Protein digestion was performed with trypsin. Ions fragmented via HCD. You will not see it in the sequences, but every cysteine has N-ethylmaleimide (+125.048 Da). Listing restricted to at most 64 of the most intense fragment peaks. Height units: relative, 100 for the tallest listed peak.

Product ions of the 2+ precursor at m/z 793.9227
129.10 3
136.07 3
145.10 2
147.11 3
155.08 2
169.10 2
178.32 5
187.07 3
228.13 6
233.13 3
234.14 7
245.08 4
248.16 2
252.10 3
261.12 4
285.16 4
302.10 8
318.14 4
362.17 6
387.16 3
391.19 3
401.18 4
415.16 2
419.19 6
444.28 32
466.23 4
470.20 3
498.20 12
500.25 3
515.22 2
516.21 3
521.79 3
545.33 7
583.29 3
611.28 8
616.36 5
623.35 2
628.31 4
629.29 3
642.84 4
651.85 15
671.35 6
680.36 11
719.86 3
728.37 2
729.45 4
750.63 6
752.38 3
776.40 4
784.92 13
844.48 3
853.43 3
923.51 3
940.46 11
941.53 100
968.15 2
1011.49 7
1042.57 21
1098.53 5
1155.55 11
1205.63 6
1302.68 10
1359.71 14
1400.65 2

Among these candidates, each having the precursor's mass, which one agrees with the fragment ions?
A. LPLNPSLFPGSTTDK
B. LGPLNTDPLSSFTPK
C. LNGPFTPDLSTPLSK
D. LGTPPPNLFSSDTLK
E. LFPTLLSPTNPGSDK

Option: C; peptide: LNGPFTPDLSTPLSK. Looking at matched b and y ions, we get 1 for A, 1 for B, 11 for C, 1 for D and 1 for E.

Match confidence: 0.99
Annotation: 129.10 y_1-H2O; 147.11 y_1; 228.13 b_2; 234.14 y_2; 285.16 b_3; 444.28 y_4; 545.33 y_5; 642.84 y_12-H2O++; 651.85 y_12++; 671.35 y_13-H2O++; 680.36 y_13++; 728.37 y_14-H2O++; 784.92 prec-H2O++; 1205.63 y_11; 1302.68 y_12; 1359.71 y_13